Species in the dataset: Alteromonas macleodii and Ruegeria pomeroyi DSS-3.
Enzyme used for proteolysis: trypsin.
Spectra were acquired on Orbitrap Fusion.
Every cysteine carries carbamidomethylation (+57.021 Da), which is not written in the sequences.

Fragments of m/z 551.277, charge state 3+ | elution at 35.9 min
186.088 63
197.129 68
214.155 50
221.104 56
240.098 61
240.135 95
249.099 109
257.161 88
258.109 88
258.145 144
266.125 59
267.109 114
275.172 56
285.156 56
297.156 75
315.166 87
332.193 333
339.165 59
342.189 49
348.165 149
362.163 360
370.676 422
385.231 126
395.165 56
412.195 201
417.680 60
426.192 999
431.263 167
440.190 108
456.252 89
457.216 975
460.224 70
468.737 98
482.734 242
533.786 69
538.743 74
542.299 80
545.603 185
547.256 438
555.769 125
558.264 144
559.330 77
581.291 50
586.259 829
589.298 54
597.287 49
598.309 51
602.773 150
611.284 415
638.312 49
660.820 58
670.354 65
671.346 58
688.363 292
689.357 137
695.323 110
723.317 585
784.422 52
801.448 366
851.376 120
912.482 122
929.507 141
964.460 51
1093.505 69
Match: RANDEHQIEQVGQK, probability 99%
Mods: none
Source protein: Ketol-acid reductoisomerase (NADP(+)) (ilvC, Q5LTP7)
Protein positions: 308-321
Measured neutral mass: 1650.809 Da
Fragment annotation:
ion	m/z
int. AN	186.088
int. EQ-H2O	240.098
int. EH-H2O	249.099
y2-H2O	257.161
int. EQ	258.109
y2-NH3	258.145
int. HQ	266.125
int. EH	267.109
y2	275.172
int. QVG	285.156
y3-NH3	315.166
y3	332.193
b3	342.189
b6(2+)	362.163
int. EHQ	395.165
b7-NH3(2+)	417.680
b7(2+)	426.192
y4	431.263
b4-NH3	440.190
y8-H2O(2+)	456.252
b4	457.216
b8(2+)	482.734
y9(2+)	533.786
b9-NH3(2+)	538.743
y5-NH3	542.299
p-NH3(3+)	545.603
b9(2+)	547.256
a5	558.264
b5	586.259
y10-H2O(2+)	589.298
y10(2+)	598.309
b10-NH3(2+)	602.773
b10(2+)	611.284
b11(2+)	660.820
y6-H2O	670.354
y6	688.363
a6	695.323
b6	723.317
y7-NH3	784.422
y7	801.448
b7	851.376
y8-NH3	912.482
y8	929.507
b8	964.460
b9	1093.505